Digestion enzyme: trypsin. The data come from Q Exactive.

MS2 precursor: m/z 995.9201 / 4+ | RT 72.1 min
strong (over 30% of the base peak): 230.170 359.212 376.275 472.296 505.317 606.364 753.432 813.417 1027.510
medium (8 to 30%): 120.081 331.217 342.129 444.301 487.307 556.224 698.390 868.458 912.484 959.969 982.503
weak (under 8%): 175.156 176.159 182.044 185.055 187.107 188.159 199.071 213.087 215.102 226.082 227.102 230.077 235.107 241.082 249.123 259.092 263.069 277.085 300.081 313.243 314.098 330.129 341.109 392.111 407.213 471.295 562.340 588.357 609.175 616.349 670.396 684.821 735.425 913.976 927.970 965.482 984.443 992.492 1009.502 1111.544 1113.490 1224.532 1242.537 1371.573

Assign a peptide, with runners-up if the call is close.
[TMT6plex]-EIPEDVDM[Oxidation]EEEK[TMT6plex]ES[Phospho]EDS[Phospho]DEENDFTEK[TMT6plex]
ID confidence: 0.99

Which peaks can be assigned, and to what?
376.28 is y1 +K[TMT6plex], 505.32 is y2 +E, 606.36 is y3 +T, 753.43 is y4 +F, 868.46 is y5 +D, 982.50 is y6 +N, 1111.54 is y7 +E, 359.21 is b1 +[TMT6plex]-E, 472.30 is b2 +I, 698.39 is b4 +PE, 813.42 is b5 +D, 912.48 is b6 +V, 1027.51 is b7 +D, 959.97 is b12++, 487.31 is y2-H2O, 588.36 is y3-H2O, 735.43 is y4-H2O, 965.48 is y6-NH3, 1009.50 is b7-H2O, 331.22 is a1, 444.30 is a2, 670.40 is a4, 187.11 is internal-DV-CO, 215.10 is internal-DV, 227.10 is internal-PE, 230.08 is internal-ND, 241.08 is internal-EE-H2O, 249.12 is internal-FT, 259.09 is internal-EE, 263.07 is internal-DM[Oxidation], 277.09 is internal-M[Oxidation]E, 330.13 is internal-DVD, 342.13 is internal-PED, 392.11 is internal-DM[Oxidation]E, 556.22 is internal-PEDVD, 616.35 is internal-EEK[TMT6plex], 120.08 is immonium F, 230.17 is tag ion

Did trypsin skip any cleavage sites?
Cleavage did not occur after K12; the total is 1.

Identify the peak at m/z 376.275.
The peak at m/z 376.275 is y1: the last residue (K), charge 1+.

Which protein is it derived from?
WD repeat-containing protein 75 (WDR75, Q8IWA0), residues 766 to 791.